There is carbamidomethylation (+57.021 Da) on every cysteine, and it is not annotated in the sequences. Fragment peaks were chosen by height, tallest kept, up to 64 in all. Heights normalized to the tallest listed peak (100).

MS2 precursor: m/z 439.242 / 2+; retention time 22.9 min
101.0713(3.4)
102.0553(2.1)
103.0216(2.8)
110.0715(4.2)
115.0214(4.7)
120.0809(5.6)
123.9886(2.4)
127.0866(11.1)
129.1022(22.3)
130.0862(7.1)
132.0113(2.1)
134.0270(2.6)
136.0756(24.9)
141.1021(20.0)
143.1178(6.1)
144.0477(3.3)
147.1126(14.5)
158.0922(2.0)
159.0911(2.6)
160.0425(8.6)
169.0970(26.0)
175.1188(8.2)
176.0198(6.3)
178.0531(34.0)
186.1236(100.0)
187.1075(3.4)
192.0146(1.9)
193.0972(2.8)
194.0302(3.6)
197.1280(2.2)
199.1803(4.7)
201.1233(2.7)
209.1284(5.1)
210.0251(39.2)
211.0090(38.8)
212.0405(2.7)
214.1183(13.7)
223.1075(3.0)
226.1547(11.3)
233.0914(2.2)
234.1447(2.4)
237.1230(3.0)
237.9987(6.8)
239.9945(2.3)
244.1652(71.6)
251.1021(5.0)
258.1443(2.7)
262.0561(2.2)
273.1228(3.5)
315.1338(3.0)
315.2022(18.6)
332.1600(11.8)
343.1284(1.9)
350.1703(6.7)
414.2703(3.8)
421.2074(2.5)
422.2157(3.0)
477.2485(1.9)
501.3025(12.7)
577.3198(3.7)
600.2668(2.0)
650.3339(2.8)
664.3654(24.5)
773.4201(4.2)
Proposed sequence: NVYSVAPK (very high, 99%)
Mods: none
Bonds covered: 6 of 7
Peaks accounted for: y1-H2O at 129.1022, y1-NH3 at 130.0862, immonium Y at 136.0756, AP-CO internal at 141.1021, y1 at 147.1126, AP internal at 169.0970, a2 at 186.1236, SV internal at 187.1075, b2 at 214.1183, YS-CO internal at 223.1075, y2-H2O at 226.1547, YS-H2O internal at 233.0914, y2 at 244.1652, YS internal at 251.1021, SVA internal at 258.1443, y3 at 315.2022, VYS-H2O internal at 332.1600, VYS internal at 350.1703, y4 at 414.2703, YSVA internal at 421.2074, y5 at 501.3025, y6 at 664.3654

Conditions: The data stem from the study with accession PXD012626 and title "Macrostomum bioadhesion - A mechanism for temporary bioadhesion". Sample species: Macrostomum lignano. Experimental condition: strain: DV1; material: adhesive footprints. Digest: trypsin. Setup: Q Exactive, HCD.